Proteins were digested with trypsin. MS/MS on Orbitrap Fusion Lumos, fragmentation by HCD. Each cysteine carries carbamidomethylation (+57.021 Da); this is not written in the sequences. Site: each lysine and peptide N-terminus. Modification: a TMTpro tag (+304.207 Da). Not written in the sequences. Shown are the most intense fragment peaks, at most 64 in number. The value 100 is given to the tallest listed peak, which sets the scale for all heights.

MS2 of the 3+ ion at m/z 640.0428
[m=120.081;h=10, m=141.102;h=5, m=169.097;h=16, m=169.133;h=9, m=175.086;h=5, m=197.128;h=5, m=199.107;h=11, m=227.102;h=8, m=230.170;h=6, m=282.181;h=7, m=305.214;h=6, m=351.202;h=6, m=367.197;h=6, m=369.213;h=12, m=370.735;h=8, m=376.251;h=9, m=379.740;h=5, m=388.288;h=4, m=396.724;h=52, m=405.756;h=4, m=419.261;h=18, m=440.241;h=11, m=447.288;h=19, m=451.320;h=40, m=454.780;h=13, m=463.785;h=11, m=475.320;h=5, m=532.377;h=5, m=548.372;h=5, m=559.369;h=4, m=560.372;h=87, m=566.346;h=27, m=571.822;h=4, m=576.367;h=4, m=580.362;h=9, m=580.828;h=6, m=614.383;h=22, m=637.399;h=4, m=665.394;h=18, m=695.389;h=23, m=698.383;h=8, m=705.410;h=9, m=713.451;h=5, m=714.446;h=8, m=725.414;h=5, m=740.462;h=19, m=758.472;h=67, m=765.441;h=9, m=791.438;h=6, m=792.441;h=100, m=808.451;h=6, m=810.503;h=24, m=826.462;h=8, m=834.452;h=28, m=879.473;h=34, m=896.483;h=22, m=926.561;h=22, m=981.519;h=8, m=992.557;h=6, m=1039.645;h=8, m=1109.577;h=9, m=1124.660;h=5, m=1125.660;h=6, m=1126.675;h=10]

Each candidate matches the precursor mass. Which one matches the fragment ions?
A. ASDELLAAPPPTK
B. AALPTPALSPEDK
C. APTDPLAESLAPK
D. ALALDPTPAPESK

B.

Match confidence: 99%
Fragment ions:
ion	m/z
int(PA-28)	141.10
int(PA)	169.10
int(PT)	199.11
int(PE)	227.10
int(ALP)	282.18
whole tag	305.21
int(PTPA)	367.20
int(PALS)	369.21
b1	376.25
y4(2+)	396.72
y5(2+)	440.24
b2	447.29
y1	451.32
a3	532.38
b3	560.37
y2	566.35
y8-18(2+)	571.82
y8(2+)	580.83
y3	695.39
b5-18	740.46
b5	758.47
y4	792.44
y5	879.47
b7	926.56
y6	992.56
b8	1039.65
b9	1126.68